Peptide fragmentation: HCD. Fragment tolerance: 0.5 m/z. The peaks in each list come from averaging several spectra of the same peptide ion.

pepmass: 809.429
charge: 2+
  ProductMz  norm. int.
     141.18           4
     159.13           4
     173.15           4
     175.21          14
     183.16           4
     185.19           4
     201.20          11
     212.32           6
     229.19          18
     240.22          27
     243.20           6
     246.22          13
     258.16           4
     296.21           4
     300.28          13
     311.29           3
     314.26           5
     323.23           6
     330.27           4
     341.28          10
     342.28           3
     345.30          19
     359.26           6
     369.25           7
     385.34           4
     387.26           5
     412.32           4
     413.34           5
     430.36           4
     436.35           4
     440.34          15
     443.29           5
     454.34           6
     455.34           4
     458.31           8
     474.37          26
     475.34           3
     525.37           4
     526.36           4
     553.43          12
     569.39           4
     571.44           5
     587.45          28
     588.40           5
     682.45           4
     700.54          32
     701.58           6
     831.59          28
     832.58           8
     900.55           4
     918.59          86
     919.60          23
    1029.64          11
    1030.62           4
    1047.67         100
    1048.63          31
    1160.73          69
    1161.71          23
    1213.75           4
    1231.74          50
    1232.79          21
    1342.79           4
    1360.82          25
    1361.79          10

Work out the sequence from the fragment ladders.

Neutral precursor mass: 1616.843 Da, from m/z 809.429 at charge 2+.

y series | from C-terminus | start H2O + H+ (19.018):
y1 175.21: +156.19 = R
y2 246.22: +71.01 = A
y3 345.30: +99.08 = V
y4 474.37: +129.07 = E
y5 587.45: +113.08 = L/I
y6 700.54: +113.09 = L/I
y7 831.59: +131.05 = M
y8 918.59: +87.00 = S
y9 1047.67: +129.08 = E
y10 1160.73: +113.06 = L/I
y11 1231.74: +71.01 = A
y12 1360.82: +129.08 = E
Final y -> MH+: 257.03 = a mass that would fit A + W, or E + K/Q, or R + T

b ladder (N-terminus first), start = proton (1.007):
b2 159.13: +158.12 = a mass that would fit A + S, or G + T
b3 258.16: +99.03 = V
b4 387.26: +129.10 = E
b5 458.31: +71.05 = A
b6 571.44: +113.13 = L/I

Partial sequence: [gap 158.12]VEALESMLLEVAR. Mass does not tell L from I, so L stands for either.

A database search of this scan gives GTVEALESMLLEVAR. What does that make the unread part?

GT accounts for the 158.12 gap (calc. 158.069).
The peptide's calculated mass is 1616.844 Da.

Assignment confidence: secure, 99%
Assignments: [(141.18, "b2-H2O"), (159.13, "b2"), (175.21, "y1"), (229.19, "y2-NH3"), (240.22, "b3-H2O"), (246.22, "y2"), (258.16, "b3"), (345.30, "y3"), (359.26, "a4"), (369.25, "b4-H2O"), (387.26, "b4"), (430.36, "a5"), (440.34, "b5-H2O"), (458.31, "b5"), (474.37, "y4"), (475.34, "y4 M+1"), (553.43, "b6-H2O"), (569.39, "y5-H2O"), (571.44, "b6"), (587.45, "y5"), (588.40, "y5 M+1"), (700.54, "y6"), (701.58, "y6 M+1"), (831.59, "y7"), (832.58, "y7 M+1"), (918.59, "y8"), (919.60, "y8 M+1"), (1029.64, "y9-H2O"), (1047.67, "y9"), (1048.63, "y9 M+1"), (1160.73, "y10"), (1161.71, "y10 M+1"), (1213.75, "y11-H2O"), (1231.74, "y11"), (1232.79, "y11 M+1"), (1342.79, "y12-H2O"), (1360.82, "y12"), (1361.79, "y12 M+1")]